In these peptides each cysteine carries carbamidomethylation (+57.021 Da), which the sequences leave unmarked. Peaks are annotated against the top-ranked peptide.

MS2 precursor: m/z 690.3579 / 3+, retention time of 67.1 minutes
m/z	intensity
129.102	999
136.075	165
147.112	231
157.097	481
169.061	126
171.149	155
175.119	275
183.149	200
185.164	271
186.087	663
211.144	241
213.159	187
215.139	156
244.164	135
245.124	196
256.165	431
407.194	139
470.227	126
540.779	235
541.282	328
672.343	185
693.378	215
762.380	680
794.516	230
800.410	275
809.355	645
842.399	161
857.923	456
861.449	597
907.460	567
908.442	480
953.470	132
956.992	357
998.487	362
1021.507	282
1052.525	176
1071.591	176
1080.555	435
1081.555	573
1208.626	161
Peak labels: 147.11 (y1 +K) | 407.19 (y3 +ME) | 762.38 (y7) | 861.45 (y8 +V) | 1071.59 (y10 +PI) | 800.41 (y14++) | 857.92 (y15++ +D) | 907.46 (y16++ +V) | 956.99 (y17++ +V) | 157.10 (b2 +GV) | 256.17 (b3 +V) | 998.49 (b9) | 1208.63 (b11 +PI) | 953.47 (b18-NH3++) | 129.10 (a2) | 183.15 (internal PI-CO) | 185.16 (internal IV-CO) | 186.09 (internal AN) | 211.14 (internal PI) | 213.16 (internal IV)
Peptide call: GVVVDERNEPIVGANIMEK
Reliability: firm, 99%
Other contenders: -
Mods: none
Theoretical neutral mass: 2068.0623 Da
Error: -5.0 ppm
Intensity explained: 59%
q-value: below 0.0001
Species: Bacteroides intestinalis

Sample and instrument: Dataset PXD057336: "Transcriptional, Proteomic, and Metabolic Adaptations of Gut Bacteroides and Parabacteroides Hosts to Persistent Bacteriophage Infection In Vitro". Proteins were subjected to digestion with trypsin. Fragmentation was carried out by HCD, with Orbitrap Exploris 480 as the instrument.